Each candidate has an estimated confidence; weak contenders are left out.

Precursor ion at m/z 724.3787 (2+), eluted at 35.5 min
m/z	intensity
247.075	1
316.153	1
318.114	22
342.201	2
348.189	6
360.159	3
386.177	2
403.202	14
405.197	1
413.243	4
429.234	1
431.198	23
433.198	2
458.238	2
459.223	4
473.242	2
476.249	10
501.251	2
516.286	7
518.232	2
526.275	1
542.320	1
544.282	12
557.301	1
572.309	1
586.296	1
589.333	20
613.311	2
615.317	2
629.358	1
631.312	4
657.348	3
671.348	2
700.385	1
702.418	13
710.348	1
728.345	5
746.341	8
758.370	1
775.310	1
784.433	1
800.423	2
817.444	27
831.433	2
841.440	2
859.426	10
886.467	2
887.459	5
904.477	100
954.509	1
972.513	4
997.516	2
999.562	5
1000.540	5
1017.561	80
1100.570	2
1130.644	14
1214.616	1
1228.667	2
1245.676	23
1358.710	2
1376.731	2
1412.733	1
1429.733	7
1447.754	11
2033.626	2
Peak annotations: 348.189 [y3 +NSK]; 476.249 [y4 +Q]; 589.333 [y5 +L]; 702.418 [y6 +I]; 817.444 [y7 +D]; 904.477 [y8 +S]; 1017.561 [y9 +L]; 1130.644 [y10 +I]; 1245.676 [y11 +D]; 318.114 [b3 +AMD]; 431.198 [b4 +I]; 544.282 [b5 +L]; 631.312 [b6 +S]; 746.341 [b7 +D]; 859.426 [b8 +I]; 972.513 [b9 +L]; 1100.570 [b10 +Q]; 1214.616 [b11 +N]; 458.238 [y4-H2O]; 459.223 [y4-NH3]; 572.309 [y5-NH3]; 800.423 [y7-NH3]; 886.467 [y8-H2O]; 1000.540 [y9-NH3]; 1358.710 [y12-H2O]; 526.275 [b5-H2O]; 954.509 [b9-H2O]; 403.202 [a4]; 516.286 [a5]; 831.433 [a8]; 1447.754 [p]; 247.075 [int MD]; 316.153 [int LSD]; 342.201 [int DIL]; 360.159 [int MDI]; 429.234 [int DILS]; 473.242 [int MDIL]
Proposed peptides:
  AMDILSDILQNSK (99%)
Molecular formula: C61H106N16O22S
Calculated monoisotopic mass: 1446.7388 Da
Bonds covered: 10 of 12
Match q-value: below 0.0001
Measured neutral mass: 1446.743 Da
Order taken from the database: A1-M2, S12-K13

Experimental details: Taxon: Phytophthora nicotianae. The sample: material: zoospore flagella membrane fraction; time: zoospore stage; medium: V8 liquid medium, then 2% water agar for 7 days, zoospores released in water; extract: membrane-enriched (Mem-PER), SDS-PAGE gel band in-gel tryptic digest. Cleaved with trypsin. Analysis was carried out on timsTOF Pro.